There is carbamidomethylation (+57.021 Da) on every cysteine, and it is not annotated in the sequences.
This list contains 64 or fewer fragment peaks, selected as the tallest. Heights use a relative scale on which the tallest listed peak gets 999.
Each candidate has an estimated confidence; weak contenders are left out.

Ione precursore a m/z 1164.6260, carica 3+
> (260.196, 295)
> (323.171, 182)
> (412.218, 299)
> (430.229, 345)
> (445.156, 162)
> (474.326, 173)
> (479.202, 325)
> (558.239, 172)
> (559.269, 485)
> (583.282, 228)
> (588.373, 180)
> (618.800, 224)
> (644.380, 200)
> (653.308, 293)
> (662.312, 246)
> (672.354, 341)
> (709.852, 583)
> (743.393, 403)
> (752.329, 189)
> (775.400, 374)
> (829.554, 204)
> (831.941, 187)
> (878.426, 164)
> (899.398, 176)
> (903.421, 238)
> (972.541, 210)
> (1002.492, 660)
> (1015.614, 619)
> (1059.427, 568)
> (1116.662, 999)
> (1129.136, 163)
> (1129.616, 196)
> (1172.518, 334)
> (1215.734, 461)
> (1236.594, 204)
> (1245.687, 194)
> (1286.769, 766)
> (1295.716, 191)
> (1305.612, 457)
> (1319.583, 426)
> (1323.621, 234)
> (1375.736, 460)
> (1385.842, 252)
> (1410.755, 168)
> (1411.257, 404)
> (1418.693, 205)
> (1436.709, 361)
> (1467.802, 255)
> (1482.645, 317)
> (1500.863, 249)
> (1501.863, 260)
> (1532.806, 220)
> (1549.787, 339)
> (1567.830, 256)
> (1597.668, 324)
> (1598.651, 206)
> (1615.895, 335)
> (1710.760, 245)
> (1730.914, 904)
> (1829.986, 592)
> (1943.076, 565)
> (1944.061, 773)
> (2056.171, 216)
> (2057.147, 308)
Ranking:
- [+42.0106]-STKAELACVYASLILVDDDVAVTGEKINTILK 99%
Formula: C154H259N37O52S | Calculated mass: 3490.8481 Da | Intensity explained: 68% | Cleavages seen: 24 of 31 | Source protein: Large ribosomal subunit protein P1 (RpLP1, P08570) | Location: 2-33
Annotation: 260.196 [y_2] | 412.218 [b_4-H2O] | 430.229 [b_4] | 445.156 [int(VDDD)] | 474.326 [y_4] | 559.269 [b_5] | 583.282 [b_10++] | 588.373 [y_5] | 618.800 [b_11++] | 653.308 [b_12-H2O++] | 662.312 [b_12++] | 672.354 [b_6] | 709.852 [b_13-H2O++] | 743.393 [b_7] | 775.400 [b_14++] | 829.554 [y_7] | 831.941 [b_15++] | 903.421 [b_8] | 1002.492 [b_9] | 1015.614 [y_9] | 1116.662 [y_10] | 1215.734 [y_11] | 1236.594 [b_11] | 1245.687 [y_23++] | 1286.769 [y_12] | 1305.612 [b_12-H2O] | 1323.621 [b_12] | 1385.842 [y_13] | 1410.755 [y_26++] | 1411.257 [y_26++ isotope] | 1418.693 [b_13-H2O] | 1436.709 [b_13] | 1500.863 [y_14] | 1501.863 [y_14 isotope] | 1549.787 [b_14] | 1615.895 [y_15] | 1730.914 [y_16] | 1829.986 [y_17] | 1943.076 [y_18] | 2056.171 [y_19]

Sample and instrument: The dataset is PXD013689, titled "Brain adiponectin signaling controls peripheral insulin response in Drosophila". Derived from Drosophila melanogaster. Anti-Myc µMACS immunoprecipitation from whole larval lysate, SDS elution, trypsin digestion, nanoLC-MS/MS on EASY-nLC 1000 with Q Exactive Plus; Mascot/Proline identification, spectral-count quantification with an edgeR negative-binomial test. Experimental condition: material: whole larvae lysate; extract: anti-Myc immunoprecipitation. Cleaved with trypsin.